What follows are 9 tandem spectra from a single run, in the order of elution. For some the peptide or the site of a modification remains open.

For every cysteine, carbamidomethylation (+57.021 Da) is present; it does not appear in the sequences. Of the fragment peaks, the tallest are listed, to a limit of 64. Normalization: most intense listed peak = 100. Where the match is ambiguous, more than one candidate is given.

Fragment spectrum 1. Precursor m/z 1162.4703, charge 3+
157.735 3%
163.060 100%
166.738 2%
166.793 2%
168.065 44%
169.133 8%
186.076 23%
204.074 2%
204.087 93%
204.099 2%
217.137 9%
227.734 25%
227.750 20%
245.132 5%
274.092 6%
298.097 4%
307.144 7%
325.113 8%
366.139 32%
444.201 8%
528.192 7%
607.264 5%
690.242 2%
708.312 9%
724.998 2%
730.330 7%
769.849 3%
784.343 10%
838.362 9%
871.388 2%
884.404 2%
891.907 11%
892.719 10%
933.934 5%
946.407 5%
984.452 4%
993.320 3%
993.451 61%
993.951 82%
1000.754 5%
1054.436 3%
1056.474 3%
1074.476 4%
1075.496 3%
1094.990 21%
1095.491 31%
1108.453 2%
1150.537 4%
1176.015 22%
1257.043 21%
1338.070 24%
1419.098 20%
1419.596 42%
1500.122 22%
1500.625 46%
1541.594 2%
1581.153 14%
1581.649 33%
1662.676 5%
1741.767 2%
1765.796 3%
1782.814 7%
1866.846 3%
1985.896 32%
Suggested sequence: LMSTEASQNITYHCK with an N-glycan of about 1703 Da, composition not settled
Confidence: 90%
Precursor neutral mass: 3484.389 Da
Peak annotations: 168.065 HexNAc-2H2O, 186.076 HexNAc-H2O, 204.087 HexNAc, 217.137 a2, 245.132 b2, 298.097 int. HC, 307.144 y2, 366.139 HexHexNAc, 444.201 y3, 528.192 Hex2HexNAc, 607.264 y4, 708.312 y5, 730.330 b13-NH3++, 769.849 y13++, 784.343 Y3+++, 838.362 Y4+++, 891.907 Y0++, 993.451 Y1++, 993.951 Y1++ iso1, 1094.990 Y2++, 1095.491 Y2++ iso1, 1150.537 y9, 1176.015 Y3++, 1257.043 Y4++, 1338.070 Y5++, 1782.814 Y0, 1985.896 Y1

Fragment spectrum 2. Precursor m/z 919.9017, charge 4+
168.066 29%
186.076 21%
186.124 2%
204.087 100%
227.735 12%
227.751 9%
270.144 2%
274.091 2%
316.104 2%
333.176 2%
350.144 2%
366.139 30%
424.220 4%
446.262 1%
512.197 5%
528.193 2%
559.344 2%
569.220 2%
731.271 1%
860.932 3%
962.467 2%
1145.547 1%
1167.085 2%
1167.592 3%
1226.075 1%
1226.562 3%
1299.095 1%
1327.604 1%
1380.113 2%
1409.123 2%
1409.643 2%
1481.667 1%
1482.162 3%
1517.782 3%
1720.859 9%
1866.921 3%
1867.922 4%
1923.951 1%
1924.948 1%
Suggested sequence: NVETNNSTVLIEGK with an N-glycan of about 2159 Da, composition not settled
Confidence: 90%
Precursor neutral mass: 3675.578 Da
Peak annotations: 168.066 HexNAc-2H2O, 186.076 HexNAc-H2O, 186.124 a2, 204.087 HexNAc, 333.176 y3, 366.139 HexHexNAc, 446.262 y4, 512.197 HexHexNAcFuc, 528.193 Hex2HexNAc, 559.344 y5, 860.932 Y1++, 962.467 Y2++, 1167.592 b11-H2O, 1517.782 Y0, 1720.859 Y1, 1866.921 Y1+Fuc, 1867.922 Y1+Fuc iso1, 1923.951 Y2, 1924.948 Y2 iso1

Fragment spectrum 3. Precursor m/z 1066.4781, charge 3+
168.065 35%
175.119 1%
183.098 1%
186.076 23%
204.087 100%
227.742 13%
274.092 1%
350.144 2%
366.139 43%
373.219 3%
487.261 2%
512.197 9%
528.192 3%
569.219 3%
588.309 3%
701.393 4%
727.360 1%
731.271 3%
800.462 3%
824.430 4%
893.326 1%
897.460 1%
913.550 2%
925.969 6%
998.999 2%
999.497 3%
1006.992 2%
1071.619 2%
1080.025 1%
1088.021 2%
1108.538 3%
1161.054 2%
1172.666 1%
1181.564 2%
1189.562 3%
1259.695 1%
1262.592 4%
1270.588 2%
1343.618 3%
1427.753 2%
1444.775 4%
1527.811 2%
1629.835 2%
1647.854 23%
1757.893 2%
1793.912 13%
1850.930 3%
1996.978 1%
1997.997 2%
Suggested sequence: ANSTGTLVITNPTR, glycosylated (about 1753 Da of glycan, composition uncertain)
Confidence: 90%
Precursor neutral mass: 3196.412 Da
Peak annotations: 168.065 HexNAc-2H2O, 175.119 y1, 186.076 HexNAc-H2O, 204.087 HexNAc, 366.139 HexHexNAc, 373.219 y3, 487.261 y4, 512.197 HexHexNAcFuc, 528.192 Hex2HexNAc, 588.309 y5, 701.393 y6, 727.360 b8-NH3, 800.462 y7, 824.430 Y1++, 897.460 Y1+Fuc++, 913.550 y8, 925.969 Y2++, 998.999 Y2+Fuc++, 999.497 Y2+Fuc++ iso1, 1006.992 Y3++, 1071.619 y10, 1088.021 Y4++, 1172.666 y11, 1259.695 y12, 1444.775 Y0, 1647.854 Y1, 1793.912 Y1+Fuc, 1850.930 Y2, 1996.978 Y2+Fuc, 1997.997 Y2+Fuc iso1

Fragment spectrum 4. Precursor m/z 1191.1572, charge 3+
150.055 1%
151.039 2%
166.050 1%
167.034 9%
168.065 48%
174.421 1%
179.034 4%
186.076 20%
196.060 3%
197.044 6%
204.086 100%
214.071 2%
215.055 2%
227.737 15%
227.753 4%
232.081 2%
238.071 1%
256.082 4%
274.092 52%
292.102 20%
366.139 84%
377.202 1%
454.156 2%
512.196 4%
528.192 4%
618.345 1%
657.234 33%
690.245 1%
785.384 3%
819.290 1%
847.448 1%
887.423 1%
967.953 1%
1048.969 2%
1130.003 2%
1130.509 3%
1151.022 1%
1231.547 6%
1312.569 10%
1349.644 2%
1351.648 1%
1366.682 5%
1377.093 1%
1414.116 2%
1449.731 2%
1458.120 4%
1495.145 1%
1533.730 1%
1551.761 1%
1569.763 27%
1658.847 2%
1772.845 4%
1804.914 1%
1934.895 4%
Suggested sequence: YLNETQQLTEK with an N-glycan of about 2205 Da, composition not settled
Confidence: 90%
Precursor neutral mass: 3570.450 Da
Peak annotations: 168.065 HexNAc-2H2O, 186.076 HexNAc-H2O, 204.086 HexNAc, 274.092 NeuAc-H2O, 292.102 NeuAc, 366.139 HexHexNAc, 377.202 y3, 528.192 Hex2HexNAc, 618.345 y5, 657.234 HexHexNAcNeuAc, 785.384 Y1++, 847.448 y7, 967.953 Y3++, 1048.969 Y4++, 1130.003 Y5++, 1130.509 Y5++ iso1, 1366.682 Y0, 1569.763 Y1, 1772.845 Y2, 1934.895 Y3

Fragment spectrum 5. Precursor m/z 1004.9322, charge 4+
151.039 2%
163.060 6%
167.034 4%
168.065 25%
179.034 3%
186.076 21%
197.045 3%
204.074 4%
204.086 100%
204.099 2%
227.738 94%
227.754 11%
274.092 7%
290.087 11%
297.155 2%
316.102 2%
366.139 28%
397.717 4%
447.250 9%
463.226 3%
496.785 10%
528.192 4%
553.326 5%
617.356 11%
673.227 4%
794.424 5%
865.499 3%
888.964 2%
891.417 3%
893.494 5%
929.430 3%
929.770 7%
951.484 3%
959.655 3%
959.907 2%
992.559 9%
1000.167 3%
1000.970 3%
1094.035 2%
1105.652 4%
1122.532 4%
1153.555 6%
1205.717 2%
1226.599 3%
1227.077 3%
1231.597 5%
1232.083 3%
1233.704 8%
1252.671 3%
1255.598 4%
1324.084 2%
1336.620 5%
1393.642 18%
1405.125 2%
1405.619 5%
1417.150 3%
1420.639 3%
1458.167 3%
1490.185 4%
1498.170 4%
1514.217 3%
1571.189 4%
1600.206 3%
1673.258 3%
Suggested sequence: unassigned
Precursor neutral mass: 4015.700 Da

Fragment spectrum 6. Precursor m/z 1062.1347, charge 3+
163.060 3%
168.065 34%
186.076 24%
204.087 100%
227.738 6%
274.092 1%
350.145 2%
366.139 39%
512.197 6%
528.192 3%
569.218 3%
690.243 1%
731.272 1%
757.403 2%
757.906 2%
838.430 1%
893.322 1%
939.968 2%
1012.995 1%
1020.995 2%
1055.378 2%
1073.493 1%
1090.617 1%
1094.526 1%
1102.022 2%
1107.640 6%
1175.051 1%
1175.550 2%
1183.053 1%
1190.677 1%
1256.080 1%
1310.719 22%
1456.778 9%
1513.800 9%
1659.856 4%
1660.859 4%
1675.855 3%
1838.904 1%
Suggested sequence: none found
Precursor neutral mass: 3183.382 Da

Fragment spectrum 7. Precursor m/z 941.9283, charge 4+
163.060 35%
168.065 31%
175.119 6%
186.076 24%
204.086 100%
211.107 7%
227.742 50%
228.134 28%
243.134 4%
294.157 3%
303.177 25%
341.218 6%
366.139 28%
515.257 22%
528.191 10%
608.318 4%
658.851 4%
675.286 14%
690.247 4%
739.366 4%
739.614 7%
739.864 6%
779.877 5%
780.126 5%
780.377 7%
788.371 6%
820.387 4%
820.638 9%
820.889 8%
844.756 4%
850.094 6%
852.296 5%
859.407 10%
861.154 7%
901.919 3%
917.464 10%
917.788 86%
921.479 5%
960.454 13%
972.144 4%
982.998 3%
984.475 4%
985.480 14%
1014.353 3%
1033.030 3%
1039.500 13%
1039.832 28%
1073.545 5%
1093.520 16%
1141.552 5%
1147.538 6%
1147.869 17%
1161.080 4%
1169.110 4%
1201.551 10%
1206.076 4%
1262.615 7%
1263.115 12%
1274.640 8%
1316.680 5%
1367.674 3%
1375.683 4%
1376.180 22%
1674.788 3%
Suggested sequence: VQLESQVHGVHFN(HexNAc2Hex5)ITAICPDGAR
Confidence: 90%
Precursor error: -1.1 ppm
Precursor neutral mass: 3763.684 Da
Peak annotations: 168.065 HexNAc-2H2O, 175.119 y1, 186.076 HexNAc-H2O, 204.086 HexNAc, 211.107 b2-NH3, 228.134 b2, 243.134 int. LE, 294.157 int. VHG, 303.177 y3, 341.218 b3, 366.139 HexHexNAc, 515.257 y5, 528.191 Hex2HexNAc, 675.286 y6, 739.366 Y2++++, 739.614 Y2++++ iso1, 739.864 Y2++++ iso2, 779.877 Y3++++, 780.126 Y3++++ iso1, 780.377 Y3++++ iso2, 788.371 y7, 820.387 Y4++++, 820.638 Y4++++ iso1, 820.889 Y4++++ iso2, 850.094 Y0+++, 859.407 y8, 917.788 Y1+++, 921.479 b8, 960.454 y9, 985.480 Y2+++, 1039.500 Y3+++, 1039.832 Y3+++ iso1, 1073.545 y10, 1093.520 Y4+++, 1147.538 Y5+++, 1147.869 Y5+++ iso1, 1161.080 y21++, 1274.640 Y0++, 1376.180 Y1++

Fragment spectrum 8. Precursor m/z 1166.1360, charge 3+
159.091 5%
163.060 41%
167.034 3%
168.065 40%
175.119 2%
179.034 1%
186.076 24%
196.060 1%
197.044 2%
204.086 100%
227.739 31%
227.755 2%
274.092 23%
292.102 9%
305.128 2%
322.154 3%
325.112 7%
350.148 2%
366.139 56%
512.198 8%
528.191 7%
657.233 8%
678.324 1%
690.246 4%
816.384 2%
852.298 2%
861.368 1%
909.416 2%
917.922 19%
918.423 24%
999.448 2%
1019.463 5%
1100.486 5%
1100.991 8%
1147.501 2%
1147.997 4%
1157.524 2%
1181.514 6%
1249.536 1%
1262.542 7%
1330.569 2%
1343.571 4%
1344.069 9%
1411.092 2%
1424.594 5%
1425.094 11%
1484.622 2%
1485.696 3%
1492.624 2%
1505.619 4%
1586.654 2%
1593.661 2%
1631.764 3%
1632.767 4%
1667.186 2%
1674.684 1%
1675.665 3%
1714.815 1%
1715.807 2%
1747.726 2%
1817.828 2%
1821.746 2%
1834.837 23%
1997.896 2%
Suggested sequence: WYSAGLASNSSWFR carrying about 1865 Da of N-glycan of unsettled composition
Confidence: 90%
Precursor neutral mass: 3495.386 Da
Peak annotations: 159.091 imm W, 168.065 HexNAc-2H2O, 175.119 y1, 186.076 HexNAc-H2O, 204.086 HexNAc, 322.154 a2, 350.148 b2, 366.139 HexHexNAc, 528.191 Hex2HexNAc, 678.324 b6, 816.384 Y0++, 917.922 Y1++, 918.423 Y1++ iso1, 1019.463 b10-H2O, 1100.486 Y3++, 1100.991 Y3++ iso1, 1181.514 Y4++, 1262.542 Y5++, 1631.764 Y0, 1632.767 Y0 iso1, 1834.837 Y1

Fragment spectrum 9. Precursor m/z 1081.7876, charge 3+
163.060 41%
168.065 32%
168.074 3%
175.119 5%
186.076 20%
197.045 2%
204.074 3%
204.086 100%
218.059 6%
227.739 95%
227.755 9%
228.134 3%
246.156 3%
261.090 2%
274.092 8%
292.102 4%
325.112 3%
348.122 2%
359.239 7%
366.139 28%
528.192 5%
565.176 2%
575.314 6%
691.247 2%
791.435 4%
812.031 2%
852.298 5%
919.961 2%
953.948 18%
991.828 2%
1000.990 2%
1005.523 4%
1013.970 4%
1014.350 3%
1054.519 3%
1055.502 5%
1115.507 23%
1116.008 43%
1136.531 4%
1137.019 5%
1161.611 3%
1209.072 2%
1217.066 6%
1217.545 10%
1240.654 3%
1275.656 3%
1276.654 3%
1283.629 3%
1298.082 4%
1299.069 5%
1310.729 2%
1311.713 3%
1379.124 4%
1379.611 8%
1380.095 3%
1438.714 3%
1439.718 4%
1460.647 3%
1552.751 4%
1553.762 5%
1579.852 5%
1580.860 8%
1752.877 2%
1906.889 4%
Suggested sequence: GCMESINYNGVNITDLAR with an N-glycan of about 1216 Da, composition not settled
Confidence: 90%
Precursor neutral mass: 3242.341 Da
Peak annotations: 168.065 HexNAc-2H2O, 175.119 y1, 186.076 HexNAc-H2O, 204.086 HexNAc, 218.059 b2, 228.134 int. IN, 246.156 y2, 261.090 int. ME, 348.122 int. MES, 359.239 y3, 366.139 HexHexNAc, 528.192 Hex2HexNAc, 565.176 b5, 575.314 y5, 1013.970 Y0++, 1115.507 Y1++, 1116.008 Y1++ iso1, 1298.082 Y3++

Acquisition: The protease here was trypsin. Dissociation method: HCD.